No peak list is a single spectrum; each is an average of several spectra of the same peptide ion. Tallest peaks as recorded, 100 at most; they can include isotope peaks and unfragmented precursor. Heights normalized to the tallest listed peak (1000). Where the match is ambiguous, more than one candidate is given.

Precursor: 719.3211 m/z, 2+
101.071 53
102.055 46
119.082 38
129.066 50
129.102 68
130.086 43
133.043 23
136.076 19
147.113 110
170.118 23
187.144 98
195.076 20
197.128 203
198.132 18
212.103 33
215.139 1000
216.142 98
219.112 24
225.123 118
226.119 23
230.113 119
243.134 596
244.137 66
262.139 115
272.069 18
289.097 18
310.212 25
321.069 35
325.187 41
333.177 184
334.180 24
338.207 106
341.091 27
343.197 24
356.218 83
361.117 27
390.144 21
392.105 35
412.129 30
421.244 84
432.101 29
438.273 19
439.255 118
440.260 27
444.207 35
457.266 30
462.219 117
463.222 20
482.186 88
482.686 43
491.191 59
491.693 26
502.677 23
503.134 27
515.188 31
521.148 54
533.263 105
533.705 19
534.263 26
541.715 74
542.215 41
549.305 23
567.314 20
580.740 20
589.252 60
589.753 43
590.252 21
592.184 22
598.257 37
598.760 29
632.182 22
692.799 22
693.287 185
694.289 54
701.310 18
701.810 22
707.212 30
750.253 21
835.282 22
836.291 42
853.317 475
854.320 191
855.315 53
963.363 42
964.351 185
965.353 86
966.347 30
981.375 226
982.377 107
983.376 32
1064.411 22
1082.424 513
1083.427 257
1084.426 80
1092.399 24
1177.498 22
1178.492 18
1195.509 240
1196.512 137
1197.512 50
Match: EILTQC[Carbamidomethyl]C[Carbamidomethyl]AEADK - 0.99
Mods: carbamidomethylation on C6 and carbamidomethylation on C7
Elemental formula: C57H96N16O23S2
Calculated monoisotopic mass: 1436.6276 Da
Cleavages seen: 9 of 11
Protein match: Albumin (Alb, P07724)
Protein's organism: Mus musculus
Order taken from the database: E1-I2, C7-A8
Peak assignments: 215.139 a2 | 243.134 b2 | 1082.424 y9 | 853.317 y7 | 1083.427 y9 isotope | 1195.509 y10 | 981.375 y8 | 854.320 y7 isotope | 693.287 y6 | 964.351 y8-NH3 | 333.177 y3 | 1196.512 y10 isotope | 230.113 int TQ | 439.255 b4-H2O | 225.123 b2-H2O | 462.219 y4 | 262.139 y2 | 147.113 y1 | 982.377 y8 isotope | 338.207 b3-H2O | 216.142 a2 isotope | 482.186 y8-H2O 2+ | 965.353 y8-NH3 isotope | 356.218 b3 | 1084.426 y9 2nd isotope | 541.715 y9 2+ | 129.102 y1-H2O | 244.137 b2 isotope | 589.252 y10-H2O 2+ | 491.191 y8 2+ | 694.289 y6 isotope | 521.148 int C[Carbamidomethyl]C[Carbamidomethyl]AE | 855.315 y7 2nd isotope | 101.071 immonium Q | 1197.512 y10 2nd isotope | 102.055 a1 | 482.686 y8-H2O 2+ isotope | 130.086 y1-NH3 | 589.753 y10-H2O 2+ isotope | 963.363 y8-H2O | 836.291 y7-NH3 | 325.187 int LTQ-H2O | 542.215 y9 2+ isotope | 598.257 y10 2+ | 321.069 int C[Carbamidomethyl]C[Carbamidomethyl] | 444.207 y4-H2O | 392.105 int C[Carbamidomethyl]C[Carbamidomethyl]A | 212.103 int TQ-H2O | 983.376 y8 2nd isotope | 966.347 y8-NH3 2nd isotope | 457.266 b4 | 598.760 y10 2+ isotope | 361.117 int C[Carbamidomethyl]AE | 440.260 b4-H2O isotope | 491.693 y8 2+ isotope | 343.197 int LTQ | 334.180 y3 isotope | 133.043 immonium C(cam) | 1064.411 y9-H2O | 1177.498 y10-H2O | 590.252 y10-H2O 2+ 2nd isotope | 390.144 int TQC[Carbamidomethyl] | 463.222 y4 isotope | 567.314 b5-H2O | 1178.492 y10-H2O isotope | 289.097 int QC[Carbamidomethyl]

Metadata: Material from Mus musculus was analysed. Fragmentation was done with HCD.